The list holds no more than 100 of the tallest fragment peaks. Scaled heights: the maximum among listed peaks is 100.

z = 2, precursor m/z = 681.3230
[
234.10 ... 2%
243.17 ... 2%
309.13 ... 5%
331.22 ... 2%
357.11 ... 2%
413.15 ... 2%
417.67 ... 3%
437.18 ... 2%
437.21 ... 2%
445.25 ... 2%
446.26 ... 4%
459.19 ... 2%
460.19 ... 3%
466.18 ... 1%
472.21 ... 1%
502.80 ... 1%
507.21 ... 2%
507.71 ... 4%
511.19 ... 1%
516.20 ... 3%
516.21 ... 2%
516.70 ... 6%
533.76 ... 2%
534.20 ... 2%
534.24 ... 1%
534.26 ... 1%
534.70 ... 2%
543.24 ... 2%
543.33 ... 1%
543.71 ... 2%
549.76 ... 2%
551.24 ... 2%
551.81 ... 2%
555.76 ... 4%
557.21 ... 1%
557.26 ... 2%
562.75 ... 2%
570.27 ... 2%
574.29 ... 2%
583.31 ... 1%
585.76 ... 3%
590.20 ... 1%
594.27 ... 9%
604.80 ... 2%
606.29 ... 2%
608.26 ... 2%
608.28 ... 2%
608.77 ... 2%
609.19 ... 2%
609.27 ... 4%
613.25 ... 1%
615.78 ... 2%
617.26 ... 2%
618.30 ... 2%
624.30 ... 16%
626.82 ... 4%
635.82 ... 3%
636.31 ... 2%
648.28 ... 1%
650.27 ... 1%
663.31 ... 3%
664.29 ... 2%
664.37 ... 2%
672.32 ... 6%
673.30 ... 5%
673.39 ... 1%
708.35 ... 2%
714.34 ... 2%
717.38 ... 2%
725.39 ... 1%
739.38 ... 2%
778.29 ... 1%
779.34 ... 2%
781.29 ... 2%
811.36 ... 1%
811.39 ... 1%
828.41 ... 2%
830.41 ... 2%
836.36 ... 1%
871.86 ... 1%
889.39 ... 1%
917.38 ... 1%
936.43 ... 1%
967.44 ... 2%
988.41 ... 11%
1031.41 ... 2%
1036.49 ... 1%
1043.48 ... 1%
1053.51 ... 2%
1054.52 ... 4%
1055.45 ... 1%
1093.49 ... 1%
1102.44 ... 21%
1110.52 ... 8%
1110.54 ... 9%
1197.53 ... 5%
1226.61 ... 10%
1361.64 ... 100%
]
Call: GGHGPQNMHDAIK - secure
Mass error: +0.6 ppm; Share of listed intensity explained: 52%; Backbone bonds with an ion: 9 of 12; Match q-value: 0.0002; Protein match: Cell elongation specific D,D-transpeptidase (CCNA_01615, A0A0H3C8J0); Protein positions: 376-388; Observed mass: 1360.631 Da
Annotation: 234.10 -> b3-18, 243.17 -> y2-17, 309.13 -> b4, 437.21 -> HDAI internal, 446.26 -> y4, 507.21 -> b10-18^2, 516.21 -> b10^2, 534.24 -> b6, 555.76 -> y10^2, 608.26 -> PQNMH internal, 608.28 -> b12^2, 615.78 -> y11-17^2, 624.30 -> y11^2, 648.28 -> b7, 672.32 -> precursor-18^2, 811.39 -> y7-17, 828.41 -> y7, 1031.41 -> b10, 1036.49 -> y9-17, 1053.51 -> y9, 1093.49 -> y10-17, 1102.44 -> b11, 1110.54 -> y10, 1197.53 -> b12-18, 1361.64 -> precursor

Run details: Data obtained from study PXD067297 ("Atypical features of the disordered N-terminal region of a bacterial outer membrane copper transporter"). Material from Caulobacter vibrioides NA1000 was analysed. Conditions of this sample: strain: NA1000; medium: PYE. Proteins were proteolysed with trypsin. Instrument used: timsTOF Pro.